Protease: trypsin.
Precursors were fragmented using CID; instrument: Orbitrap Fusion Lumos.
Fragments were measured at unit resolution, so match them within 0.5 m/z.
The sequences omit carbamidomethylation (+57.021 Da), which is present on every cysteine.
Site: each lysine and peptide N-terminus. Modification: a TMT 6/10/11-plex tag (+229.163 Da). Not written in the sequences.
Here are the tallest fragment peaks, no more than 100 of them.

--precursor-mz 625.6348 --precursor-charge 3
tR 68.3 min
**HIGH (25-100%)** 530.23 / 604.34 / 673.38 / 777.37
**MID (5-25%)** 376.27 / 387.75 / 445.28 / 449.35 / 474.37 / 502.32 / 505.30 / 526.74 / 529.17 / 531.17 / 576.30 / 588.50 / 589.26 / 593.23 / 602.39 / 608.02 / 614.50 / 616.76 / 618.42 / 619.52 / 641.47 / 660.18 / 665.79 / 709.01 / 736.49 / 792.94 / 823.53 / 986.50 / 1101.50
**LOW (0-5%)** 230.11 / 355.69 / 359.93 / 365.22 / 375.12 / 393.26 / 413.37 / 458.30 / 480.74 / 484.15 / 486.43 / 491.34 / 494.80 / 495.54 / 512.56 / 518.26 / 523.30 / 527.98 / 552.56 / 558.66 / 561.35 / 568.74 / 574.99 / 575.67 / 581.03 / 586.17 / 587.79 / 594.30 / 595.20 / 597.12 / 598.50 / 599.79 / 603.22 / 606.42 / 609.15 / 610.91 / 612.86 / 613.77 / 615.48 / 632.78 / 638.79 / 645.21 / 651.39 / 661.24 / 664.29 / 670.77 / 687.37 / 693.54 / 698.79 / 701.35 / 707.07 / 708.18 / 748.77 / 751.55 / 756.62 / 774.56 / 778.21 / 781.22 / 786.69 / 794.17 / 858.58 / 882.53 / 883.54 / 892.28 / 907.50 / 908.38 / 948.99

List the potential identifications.
YHPM[Oxidation]DYYWWLR
Est. probability: 99%

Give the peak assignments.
{"474.37": "y3", "660.18": "y4", "823.53": "y5", "986.50": "y6", "1101.50": "y7", "673.38": "y9(2+)", "393.26": "b1", "530.23": "b2", "445.28": "b5(2+)", "526.74": "b6(2+)", "608.02": "b7(2+)", "502.32": "a2", "531.17": "b2 M+1", "661.24": "y4 M+1"}

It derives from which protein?
D-beta-hydroxybutyrate dehydrogenase, mitochondrial (Bdh1, Q80XN0), residues 315 to 325.